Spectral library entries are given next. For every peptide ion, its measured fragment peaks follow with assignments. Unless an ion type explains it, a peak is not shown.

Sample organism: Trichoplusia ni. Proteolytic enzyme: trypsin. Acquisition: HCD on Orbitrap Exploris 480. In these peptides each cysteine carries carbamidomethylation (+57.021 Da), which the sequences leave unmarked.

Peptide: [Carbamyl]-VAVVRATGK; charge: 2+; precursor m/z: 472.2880
129.102/1329 y1-H2O,
130.086/898 y1-NH3,
143.081/5728 b1,
143.118/977 internal-AV-CO,
147.113/978 y1,
171.113/1102 internal-AV,
186.124/416 a2,
204.134/953 y2,
214.118/3865 b2,
285.192/325 a3,
305.182/334 y3,
313.187/335 b3,
316.199/302 y6(2+),
365.732/2015 y7(2+),
401.250/2629 y8(2+),
463.775/1483 precursor-NH3(2+),
532.320/1556 y5,
614.364/593 y6-NH3,
631.388/5806 y6,
712.448/561 y7-H2O,
730.457/5464 y7,
740.445/534 b7,
783.483/457 y8-H2O,
784.473/664 y8-NH3,
797.464/385 b8,
801.493/10000 y8
Assignment confidence: good, 85%

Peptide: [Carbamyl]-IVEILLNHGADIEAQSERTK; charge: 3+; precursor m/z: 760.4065
129.102/10000 a1,
157.097/7710 b1,
201.123/671 internal-VE-CO,
229.118/2556 internal-VE,
243.133/677 internal-EI,
256.165/4521 b2,
342.202/1647 internal-VEI,
385.208/4939 b3,
404.261/645 y3,
498.292/1821 b4,
620.337/2046 y5,
721.356/3059 y13(2+),
748.394/1722 y6,
769.864/826 y14-NH3(2+),
778.376/2637 y14(2+),
819.430/3018 y7,
826.409/915 y15-NH3(2+),
834.918/3457 y15(2+),
882.951/1082 y16-NH3(2+),
891.460/5298 y16(2+),
939.491/919 y17-NH3(2+),
948.002/3389 y17(2+),
1003.518/1387 y18-H2O(2+),
1004.016/2415 y18-NH3(2+),
1012.523/4780 y18(2+),
1053.549/833 y19-NH3(2+),
1061.558/1523 y9,
1062.057/3538 y19(2+),
1062.558/5459 y19(2+) 13C,
1176.578/1122 y10,
1218.647/984 b11,
1247.620/826 y11,
1304.644/3574 y12,
1441.701/1026 y13,
1555.742/808 y14
Assignment confidence: good, 85%